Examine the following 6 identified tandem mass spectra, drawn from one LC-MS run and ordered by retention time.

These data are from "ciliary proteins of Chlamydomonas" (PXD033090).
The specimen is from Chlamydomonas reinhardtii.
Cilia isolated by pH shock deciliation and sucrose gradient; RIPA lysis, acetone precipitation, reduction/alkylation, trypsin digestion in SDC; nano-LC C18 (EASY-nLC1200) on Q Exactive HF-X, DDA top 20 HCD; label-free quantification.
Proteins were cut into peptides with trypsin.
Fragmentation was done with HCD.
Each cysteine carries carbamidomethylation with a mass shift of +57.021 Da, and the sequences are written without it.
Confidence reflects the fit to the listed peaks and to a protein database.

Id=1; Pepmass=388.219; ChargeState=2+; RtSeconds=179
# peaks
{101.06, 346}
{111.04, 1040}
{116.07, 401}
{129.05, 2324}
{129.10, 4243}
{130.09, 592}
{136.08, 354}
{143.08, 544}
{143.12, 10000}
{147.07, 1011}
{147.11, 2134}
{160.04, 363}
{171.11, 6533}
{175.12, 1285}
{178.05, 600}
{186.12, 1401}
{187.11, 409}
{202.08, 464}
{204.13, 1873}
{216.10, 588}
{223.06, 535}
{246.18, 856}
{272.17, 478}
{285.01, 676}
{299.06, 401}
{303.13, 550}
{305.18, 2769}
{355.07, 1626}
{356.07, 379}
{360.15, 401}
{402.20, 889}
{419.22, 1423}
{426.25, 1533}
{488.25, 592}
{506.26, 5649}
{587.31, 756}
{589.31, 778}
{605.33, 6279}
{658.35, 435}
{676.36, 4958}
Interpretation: VAVSNTGK
Reliability: firm
Elemental formula: C32H58N10O12
Backbone bonds with an ion: 7 of 7
Observed mass: 774.423 Da
Stretches of unproven order: none
Matched peaks: 143.12 -> a2 | 171.11 -> b2 | 605.33 -> y6 | 506.26 -> y5 | 676.36 -> y7 | 129.10 -> y1-H2O | 305.18 -> y3 | 147.11 -> y1 | 204.13 -> y2 | 419.22 -> y4 | 186.12 -> y2-H2O | 402.20 -> y4-NH3 | 587.31 -> y6-H2O | 488.25 -> y5-H2O | 130.09 -> y1-NH3 | 216.10 -> internal NT | 303.13 -> internal SNT | 202.08 -> internal SN | 658.35 -> y7-H2O | 187.11 -> y2-NH3 | 360.15 -> internal SNTG

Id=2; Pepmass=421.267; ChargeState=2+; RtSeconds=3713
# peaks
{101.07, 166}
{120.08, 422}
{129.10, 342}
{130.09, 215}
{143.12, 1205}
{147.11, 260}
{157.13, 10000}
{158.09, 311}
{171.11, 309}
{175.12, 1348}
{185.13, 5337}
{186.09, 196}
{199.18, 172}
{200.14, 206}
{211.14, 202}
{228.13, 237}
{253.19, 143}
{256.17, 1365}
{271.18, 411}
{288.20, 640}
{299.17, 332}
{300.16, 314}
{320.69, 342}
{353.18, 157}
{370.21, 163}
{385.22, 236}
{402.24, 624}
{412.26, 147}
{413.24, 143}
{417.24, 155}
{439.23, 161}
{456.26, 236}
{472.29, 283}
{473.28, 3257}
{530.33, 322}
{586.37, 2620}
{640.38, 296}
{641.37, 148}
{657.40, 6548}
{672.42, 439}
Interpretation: ALALANLR
Reliability: firm
Elemental formula: C37H68N12O10
Backbone bonds with an ion: 6 of 7
Observed mass: 840.519 Da
Stretches of unproven order: A1-L2
Matched peaks: 157.13 -> a2 | 657.40 -> y6 | 185.13 -> b2 | 473.28 -> y4 | 586.37 -> y5 | 256.17 -> b3 | 175.12 -> y1 | 288.20 -> y2 | 402.24 -> y3 | 271.18 -> y2-NH3 | 320.69 -> y6-NH3^2 | 299.17 -> internal LAN | 158.09 -> y1-NH3 | 640.38 -> y6-NH3 | 228.13 -> internal NL | 456.26 -> y4-NH3 | 385.22 -> y3-NH3 | 200.14 -> internal NL-CO | 186.09 -> internal AN | 370.21 -> internal ALAN | 412.26 -> internal LANL

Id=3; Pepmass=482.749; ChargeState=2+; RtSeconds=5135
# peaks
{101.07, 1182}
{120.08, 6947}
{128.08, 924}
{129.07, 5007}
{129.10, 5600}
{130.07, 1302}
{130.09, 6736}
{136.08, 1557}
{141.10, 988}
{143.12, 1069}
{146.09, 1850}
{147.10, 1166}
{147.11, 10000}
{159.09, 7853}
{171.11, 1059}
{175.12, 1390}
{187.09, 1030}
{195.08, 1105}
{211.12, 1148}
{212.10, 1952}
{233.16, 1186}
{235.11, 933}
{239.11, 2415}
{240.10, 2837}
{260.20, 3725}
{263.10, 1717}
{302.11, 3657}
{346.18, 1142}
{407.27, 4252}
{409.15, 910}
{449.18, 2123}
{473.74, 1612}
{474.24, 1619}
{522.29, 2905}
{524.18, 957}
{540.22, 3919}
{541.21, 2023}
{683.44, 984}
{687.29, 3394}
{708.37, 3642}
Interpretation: QQWDFLK
Reliability: firm
Elemental formula: C46H65N11O12
Backbone bonds with an ion: 5 of 6
Observed mass: 963.483 Da
Stretches of unproven order: none
Matched peaks: 147.11 -> y1 | 159.09 -> W immonium | 120.08 -> F immonium | 130.09 -> y1-NH3 | 129.10 -> y1-H2O | 407.27 -> y3 | 540.22 -> b4-H2O | 260.20 -> y2 | 302.11 -> internal WD | 708.37 -> y5 | 687.29 -> b5-H2O | 522.29 -> y4 | 240.10 -> b2-NH3 | 239.11 -> b2-H2O | 449.18 -> internal WDF | 263.10 -> internal DF | 474.24 -> precursor-H2O^2+i | 473.74 -> precursor-H2O^2 | 101.07 -> a1 | 346.18 -> y5-NH3^2 | 235.11 -> internal DF-CO

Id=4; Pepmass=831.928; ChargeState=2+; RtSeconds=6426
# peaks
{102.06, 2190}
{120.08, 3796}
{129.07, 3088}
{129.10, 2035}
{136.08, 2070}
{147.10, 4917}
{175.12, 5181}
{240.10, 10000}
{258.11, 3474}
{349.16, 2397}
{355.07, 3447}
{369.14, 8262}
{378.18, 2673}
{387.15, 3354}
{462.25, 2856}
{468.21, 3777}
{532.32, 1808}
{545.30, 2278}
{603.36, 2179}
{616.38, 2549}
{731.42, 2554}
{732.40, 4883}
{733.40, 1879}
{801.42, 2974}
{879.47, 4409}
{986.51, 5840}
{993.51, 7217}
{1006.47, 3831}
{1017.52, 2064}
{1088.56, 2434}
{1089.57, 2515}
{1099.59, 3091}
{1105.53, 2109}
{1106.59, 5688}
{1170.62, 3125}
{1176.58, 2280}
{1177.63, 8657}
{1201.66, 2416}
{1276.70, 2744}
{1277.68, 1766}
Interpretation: EQEVALNFGSIQATR
Reliability: firm
Elemental formula: C71H115N21O25
Backbone bonds with an ion: 8 of 14
Observed mass: 1661.841 Da
Stretches of unproven order: E1-Q2, G9-T14
Matched peaks: 240.10 -> b2-H2O | 1177.63 -> y11 | 369.14 -> b3-H2O | 993.51 -> y9 | 1106.59 -> y10 | 175.12 -> y1 | 732.40 -> y7 | 879.47 -> y8 | 120.08 -> F immonium | 468.21 -> b4-H2O | 258.11 -> b2 | 387.15 -> b3 | 1276.70 -> y12 | 1089.57 -> y10-NH3 | 102.06 -> a1

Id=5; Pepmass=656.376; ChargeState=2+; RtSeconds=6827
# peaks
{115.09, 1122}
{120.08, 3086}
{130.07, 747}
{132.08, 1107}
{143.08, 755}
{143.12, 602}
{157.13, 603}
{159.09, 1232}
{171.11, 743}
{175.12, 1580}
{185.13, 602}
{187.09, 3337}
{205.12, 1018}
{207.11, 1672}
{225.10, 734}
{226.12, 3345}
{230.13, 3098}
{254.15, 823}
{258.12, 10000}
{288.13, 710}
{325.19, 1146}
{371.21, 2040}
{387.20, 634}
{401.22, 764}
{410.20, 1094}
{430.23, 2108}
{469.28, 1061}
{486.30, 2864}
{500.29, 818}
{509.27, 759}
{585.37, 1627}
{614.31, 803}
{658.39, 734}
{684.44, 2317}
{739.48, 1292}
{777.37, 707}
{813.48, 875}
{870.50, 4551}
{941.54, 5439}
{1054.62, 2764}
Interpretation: AWLAGEVVPTLR
Reliability: firm
Elemental formula: C61H98N16O16
Backbone bonds with an ion: 8 of 11
Observed mass: 1310.737 Da
Stretches of unproven order: A1-W2, P9-L11
Matched peaks: 258.12 -> b2 | 941.54 -> y9 | 870.50 -> y8 | 230.13 -> a2 | 486.30 -> y4 | 1054.62 -> y10 | 684.44 -> y6 | 371.21 -> b3 | 585.37 -> y5 | 175.12 -> y1 | 159.09 -> W immonium | 469.28 -> y4-NH3 | 813.48 -> y7 | 157.13 -> internal LA-CO | 185.13 -> internal LA

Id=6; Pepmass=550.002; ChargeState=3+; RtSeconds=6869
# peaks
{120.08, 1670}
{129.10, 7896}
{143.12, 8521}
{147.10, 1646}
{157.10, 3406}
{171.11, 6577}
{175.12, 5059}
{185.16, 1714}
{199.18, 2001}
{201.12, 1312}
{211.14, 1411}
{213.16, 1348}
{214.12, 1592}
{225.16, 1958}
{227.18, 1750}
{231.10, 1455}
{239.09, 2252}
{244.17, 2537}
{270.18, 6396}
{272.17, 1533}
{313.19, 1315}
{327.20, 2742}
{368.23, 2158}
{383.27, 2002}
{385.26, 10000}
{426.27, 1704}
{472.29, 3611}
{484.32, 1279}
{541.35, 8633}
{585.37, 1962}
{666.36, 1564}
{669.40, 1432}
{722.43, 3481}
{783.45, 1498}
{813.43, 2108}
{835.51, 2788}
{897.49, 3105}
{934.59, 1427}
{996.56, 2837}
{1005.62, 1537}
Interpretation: GVIGVIIVNNQGVPLR
Reliability: firm
Elemental formula: C74H130N22O20
Backbone bonds with an ion: 12 of 15
Observed mass: 1646.984 Da
Stretches of unproven order: G1-V2, P14-L15
Matched peaks: 385.26 -> y3 | 541.35 -> y5 | 143.12 -> internal IG-CO | 129.10 -> a2 | 171.11 -> internal IG | 270.18 -> b3 | 175.12 -> y1 | 157.10 -> b2 | 897.49 -> y8 | 996.56 -> y9 | 327.20 -> b4 | 368.23 -> y3-NH3 | 383.27 -> internal IGVI | 199.18 -> internal II-CO | 227.18 -> internal II | 185.16 -> internal VI-CO | 426.27 -> b5 | 214.12 -> internal VN | 783.45 -> y7 | 669.40 -> y6 | 211.14 -> internal PL | 213.16 -> internal VI | 484.32 -> y4